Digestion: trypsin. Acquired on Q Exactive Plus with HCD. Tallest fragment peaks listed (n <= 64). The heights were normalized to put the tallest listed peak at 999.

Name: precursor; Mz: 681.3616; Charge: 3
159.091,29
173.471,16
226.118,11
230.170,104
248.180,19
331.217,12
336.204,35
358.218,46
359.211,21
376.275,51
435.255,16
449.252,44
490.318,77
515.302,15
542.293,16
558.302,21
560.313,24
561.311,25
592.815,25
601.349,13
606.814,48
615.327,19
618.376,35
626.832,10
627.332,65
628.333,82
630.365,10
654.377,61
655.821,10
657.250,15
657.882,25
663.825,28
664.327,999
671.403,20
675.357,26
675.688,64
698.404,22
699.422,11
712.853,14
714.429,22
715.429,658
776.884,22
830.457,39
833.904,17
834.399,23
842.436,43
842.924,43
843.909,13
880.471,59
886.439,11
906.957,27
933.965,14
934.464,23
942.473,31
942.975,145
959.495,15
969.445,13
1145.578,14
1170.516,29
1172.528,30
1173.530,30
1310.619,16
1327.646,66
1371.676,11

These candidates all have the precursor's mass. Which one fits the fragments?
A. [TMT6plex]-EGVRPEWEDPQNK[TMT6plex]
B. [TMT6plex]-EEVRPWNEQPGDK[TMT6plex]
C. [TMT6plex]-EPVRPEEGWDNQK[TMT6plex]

Selected: A, [TMT6plex]-EGVRPEWEDPQNK[TMT6plex]. b and y ions that find a matching peak: 22 for A, 4 for B and 6 for C.

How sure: very strong
Ions assigned:
159.091  imm W
226.118  internal PQ
230.170  tag ion
331.217  a1
336.204  b4^2+
358.218  y4^2+
359.211  b1
376.275  y1
449.252  b6^2+
490.318  y2
515.302  b3
542.293  b7^2+
601.349  y3-17
606.814  b8^2+
618.376  y3
654.377  b4-17
657.250  internal PEWED
664.327  b9^2+
671.403  b4
675.357  parent-18^3+
675.688  parent-17^3+
698.404  y4-17
712.853  b10^2+
715.429  y4
776.884  b11^2+
830.457  y5
833.904  b12^2+
834.399  b12^2+ isotope
842.436  y12^2+
880.471  b6-17
942.473  y6-17
959.495  y6
1145.578  y7
1310.619  b9-17
1327.646  b9
1371.676  y9